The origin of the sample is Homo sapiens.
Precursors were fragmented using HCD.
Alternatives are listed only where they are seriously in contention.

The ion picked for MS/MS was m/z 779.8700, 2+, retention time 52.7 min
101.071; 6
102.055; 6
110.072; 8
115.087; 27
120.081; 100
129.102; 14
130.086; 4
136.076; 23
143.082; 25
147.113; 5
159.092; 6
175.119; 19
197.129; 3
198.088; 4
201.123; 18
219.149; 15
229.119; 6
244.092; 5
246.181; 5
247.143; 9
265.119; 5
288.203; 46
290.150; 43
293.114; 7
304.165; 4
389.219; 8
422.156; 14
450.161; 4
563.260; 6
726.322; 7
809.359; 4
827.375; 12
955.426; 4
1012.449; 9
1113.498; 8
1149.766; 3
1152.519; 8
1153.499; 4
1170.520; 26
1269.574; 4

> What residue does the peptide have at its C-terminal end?
Arginine (R).

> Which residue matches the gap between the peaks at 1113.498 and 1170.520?
The gap equals 57.022 and corresponds to glycine (G), which has a residue mass of 57.021.

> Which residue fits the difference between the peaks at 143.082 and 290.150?
The peaks are 147.068 apart, matching phenylalanine (F) with residue mass 147.068.

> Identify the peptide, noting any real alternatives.
(carb)-VFVGTGQTYC(cam)DLR (confidence 0.99)

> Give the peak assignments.
imm Q 101.071, a1 115.087, imm F 120.081, imm Y 136.076, b1 143.082, y1 175.119, internal DL-28 201.123, internal FV-28 219.149, internal DL 229.119, internal FV 247.143, internal TY 265.119, y2 288.203, b2 290.150, internal FVG 304.165, b3 389.219, y4 563.260, y5 726.322, y6-18 809.359, y6 827.375, y7 955.426, y8 1012.449, y9 1113.498, y10-18 1152.519, y10-17 1153.499, y10 1170.520

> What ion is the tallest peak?
Peak at m/z 120.081, assigned imm F: the immonium ion of phenylalanine.

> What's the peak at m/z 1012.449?
What appears at m/z 1012.449 is y8, namely the last 8 residues (GQTYCDLR), charge 1+.

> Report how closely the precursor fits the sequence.
The error is +0.6 ppm relative to the theoretical m/z of 779.8696.

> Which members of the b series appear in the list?
b1, b2 and b3.